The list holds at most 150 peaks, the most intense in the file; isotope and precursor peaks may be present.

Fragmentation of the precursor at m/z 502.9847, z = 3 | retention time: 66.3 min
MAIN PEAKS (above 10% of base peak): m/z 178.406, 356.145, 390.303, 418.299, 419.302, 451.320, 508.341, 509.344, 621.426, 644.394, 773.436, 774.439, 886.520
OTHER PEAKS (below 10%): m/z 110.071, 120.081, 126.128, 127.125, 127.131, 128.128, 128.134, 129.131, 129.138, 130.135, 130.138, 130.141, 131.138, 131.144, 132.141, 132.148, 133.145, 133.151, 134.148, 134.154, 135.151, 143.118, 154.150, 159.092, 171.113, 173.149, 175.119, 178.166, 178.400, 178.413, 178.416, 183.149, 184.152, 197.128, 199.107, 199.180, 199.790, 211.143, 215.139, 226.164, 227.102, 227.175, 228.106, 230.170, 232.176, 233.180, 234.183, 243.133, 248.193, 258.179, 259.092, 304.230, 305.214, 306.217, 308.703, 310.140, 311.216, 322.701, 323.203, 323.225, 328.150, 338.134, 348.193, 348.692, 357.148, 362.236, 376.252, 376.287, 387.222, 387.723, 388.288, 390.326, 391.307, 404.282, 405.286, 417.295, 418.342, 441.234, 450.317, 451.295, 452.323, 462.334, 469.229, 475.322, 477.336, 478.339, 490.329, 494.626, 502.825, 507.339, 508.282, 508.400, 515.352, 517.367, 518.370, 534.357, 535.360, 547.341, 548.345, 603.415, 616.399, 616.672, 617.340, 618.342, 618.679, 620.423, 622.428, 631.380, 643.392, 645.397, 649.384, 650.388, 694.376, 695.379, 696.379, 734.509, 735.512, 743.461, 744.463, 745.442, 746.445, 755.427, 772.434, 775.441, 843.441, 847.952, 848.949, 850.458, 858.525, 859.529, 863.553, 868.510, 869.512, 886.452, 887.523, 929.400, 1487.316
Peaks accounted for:
m/z 451.320: y1
m/z 226.164: y1++
m/z 508.341: y2
m/z 621.426: y3
m/z 311.216: y3++
m/z 734.509: y4
m/z 863.553: y5
m/z 418.299: b1
m/z 515.352: b2
m/z 644.394: b3
m/z 773.436: b4
m/z 886.520: b5
m/z 490.329: y2-H2O
m/z 603.415: y3-H2O
m/z 755.427: b4-H2O
m/z 868.510: b5-H2O
m/z 390.303: a1
m/z 616.399: a3
m/z 745.442: a4
m/z 858.525: a5
m/z 143.118: int. LG-CO
m/z 171.113: int. LG
m/z 199.107: int. PE-CO
m/z 199.180: int. IL-CO
m/z 215.139: int. EI-CO
m/z 227.102: int. PE
m/z 227.175: int. IL
m/z 243.133: int. EI
m/z 259.092: int. EE
m/z 338.134: int. PEE-H2O
m/z 356.145: int. PEE
m/z 469.229: int. PEEI
m/z 305.214: cleaved tag
m/z 126.128: reporter ion
m/z 127.125: reporter ion
m/z 127.131: reporter ion
m/z 128.128: reporter ion
m/z 128.134: reporter ion
m/z 129.131: reporter ion
m/z 129.138: reporter ion
m/z 130.135: reporter ion
m/z 130.138: reporter ion
m/z 130.141: reporter ion
m/z 131.138: reporter ion
m/z 131.144: reporter ion
m/z 132.141: reporter ion
m/z 132.148: reporter ion
m/z 133.145: reporter ion
m/z 133.151: reporter ion
m/z 134.148: reporter ion
m/z 134.154: reporter ion
m/z 135.151: reporter ion
m/z 228.106: int. PE 13C
m/z 306.217: cleaved tag 13C
m/z 357.148: int. PEE 13C
m/z 391.307: a1 13C
m/z 419.302: b1 13C
m/z 452.323: y1 13C
m/z 509.344: y2 13C
m/z 622.428: y3 13C
m/z 645.397: b3 13C
m/z 735.512: y4 13C
m/z 746.445: a4 13C
m/z 774.439: b4 13C
m/z 775.441: b4 13C2
m/z 859.529: a5 13C
m/z 887.523: b5 13C
Peptide matches:
#1 [TMTpro]-IPEEILGK[TMTpro] [99%]
Molecular formula: C57[13C]14H121N11[15N]4O19
Share of listed intensity explained: 85%
Cleavages seen: 7 of 7
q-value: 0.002
Observed mass: 1505.932 Da

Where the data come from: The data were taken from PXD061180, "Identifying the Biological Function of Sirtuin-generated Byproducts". Organism: Homo sapiens. Recorded for this sample: strain: HCT116; material: cell lysate; extract: soluble fraction after 48-58 °C heat gradient; multiplexed treatments: water control, O-acetyl-ADP-ribose, ADP-ribose, nicotinamide, NAD, AMP (1 mM each). Proteins were digested with trypsin. Spectra were acquired by HCD fragmentation; the instrument was Orbitrap Fusion Lumos.